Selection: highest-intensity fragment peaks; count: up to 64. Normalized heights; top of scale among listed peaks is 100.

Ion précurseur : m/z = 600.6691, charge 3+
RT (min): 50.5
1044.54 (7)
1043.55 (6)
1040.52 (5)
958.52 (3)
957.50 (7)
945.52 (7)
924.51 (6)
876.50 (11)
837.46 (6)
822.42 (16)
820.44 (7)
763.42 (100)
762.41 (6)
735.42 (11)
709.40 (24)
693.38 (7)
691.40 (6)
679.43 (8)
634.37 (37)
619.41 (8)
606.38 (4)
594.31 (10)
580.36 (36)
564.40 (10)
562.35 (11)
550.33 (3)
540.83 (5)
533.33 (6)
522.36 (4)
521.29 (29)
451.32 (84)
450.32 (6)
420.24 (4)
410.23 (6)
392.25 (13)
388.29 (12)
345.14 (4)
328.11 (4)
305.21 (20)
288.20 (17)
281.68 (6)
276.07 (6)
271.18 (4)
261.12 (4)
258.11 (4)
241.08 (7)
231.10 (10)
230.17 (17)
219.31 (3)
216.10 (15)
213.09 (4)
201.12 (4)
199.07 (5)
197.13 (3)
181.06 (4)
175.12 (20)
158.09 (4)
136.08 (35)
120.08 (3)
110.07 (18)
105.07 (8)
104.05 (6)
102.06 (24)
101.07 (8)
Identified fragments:
y1 +K[TMTpro] 451.32
y2 +E 580.36
y3 +E 709.40
y4 +Q 837.46
b1 +[TMTpro]-S 392.25
b2 +E 521.29
b3 +L 634.37
b4 +E 763.42
b5 +I 876.50
y2-H2O 562.35
y2-H2O++ 281.68
y3-H2O 691.40
y4-NH3 820.44
y4-H2O++ 410.23
b6-H2O 945.52
a3 606.38
a4 735.42
internal-IS 201.12
internal-SQ 216.10
internal-QE 258.11
internal-SQE 345.14
imm Q 101.07
imm E 102.06
intact tag 305.21
Best match: [TMTpro]-SELEISQEEK[TMTpro]
P(correct): 99%
Calculated mass: 1798.9810 Da
Backbone bonds with an ion: 9 of 9
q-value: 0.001

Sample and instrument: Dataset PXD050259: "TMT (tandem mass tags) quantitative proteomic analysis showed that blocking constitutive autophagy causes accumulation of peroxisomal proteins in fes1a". The origin of the sample is Arabidopsis thaliana. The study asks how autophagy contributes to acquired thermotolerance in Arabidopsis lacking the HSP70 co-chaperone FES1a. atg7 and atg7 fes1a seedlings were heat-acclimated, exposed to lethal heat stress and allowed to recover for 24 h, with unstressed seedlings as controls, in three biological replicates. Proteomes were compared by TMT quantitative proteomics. Experimental condition: material: seedlings; medium: MS solid medium. The proteins underwent trypsin digestion. MS2 spectra: HCD, acquired on Q Exactive HF.